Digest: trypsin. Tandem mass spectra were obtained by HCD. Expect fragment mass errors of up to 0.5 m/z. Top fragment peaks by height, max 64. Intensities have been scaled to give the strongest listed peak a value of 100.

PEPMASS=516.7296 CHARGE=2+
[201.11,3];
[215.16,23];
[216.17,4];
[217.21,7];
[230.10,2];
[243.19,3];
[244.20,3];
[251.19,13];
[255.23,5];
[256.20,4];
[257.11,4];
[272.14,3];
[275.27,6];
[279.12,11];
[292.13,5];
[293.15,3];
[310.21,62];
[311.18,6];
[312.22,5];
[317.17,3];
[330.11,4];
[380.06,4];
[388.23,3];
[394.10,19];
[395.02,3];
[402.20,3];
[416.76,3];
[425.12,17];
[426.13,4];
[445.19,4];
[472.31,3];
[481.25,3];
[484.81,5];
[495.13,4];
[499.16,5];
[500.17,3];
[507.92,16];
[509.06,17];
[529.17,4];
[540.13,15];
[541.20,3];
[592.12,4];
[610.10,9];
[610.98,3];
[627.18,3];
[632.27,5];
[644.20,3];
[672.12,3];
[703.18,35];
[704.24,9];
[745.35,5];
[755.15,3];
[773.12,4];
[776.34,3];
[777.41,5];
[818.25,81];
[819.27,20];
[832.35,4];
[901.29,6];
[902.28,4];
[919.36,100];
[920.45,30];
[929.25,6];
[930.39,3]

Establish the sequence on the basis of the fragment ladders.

The precursor at m/z 516.7296, charge 2+, has a neutral mass of 1031.445 Da.

From the C-terminus, the y series, with water plus one proton (19.018) as its origin:
y2 310.21: +291.19 = a gap that could be C(+57.02) + M, or K/Q + Y
y3 425.12: +114.91 = D
y4 540.13: +115.01 = D
y5 703.18: +163.05 = Y
y6 818.25: +115.07 = D
y7 919.36: +101.11 = T
MH+ exceeds the last y ion by 113.09, corresponding to L/I

b ladder as read from the N-terminus, with a proton (1.007) as the base:
b2 215.16: +214.15 = a gap that could be D + V, or L/I + T
b3 330.11: +114.95 = D

Reading, N- to C-terminus: LTDYDD{291.19} (unresolved stretches are given as masses). L is written for L/I.

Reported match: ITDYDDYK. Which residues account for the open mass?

YK weighs 291.158, for the gap of 291.19.
Total: 1031.445 Da calculated, 1031.445 Da from the precursor.

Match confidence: secure, 99%
Peak assignments:
215.16  b2
292.13  y2-18
310.21  y2
330.11  b3
425.12  y3
426.13  y3 M+1
507.92  p-18^2
540.13  y4
541.20  y4 M+1
703.18  y5
704.24  y5 M+1
818.25  y6
819.27  y6 M+1
901.29  y7-18
919.36  y7
920.45  y7 M+1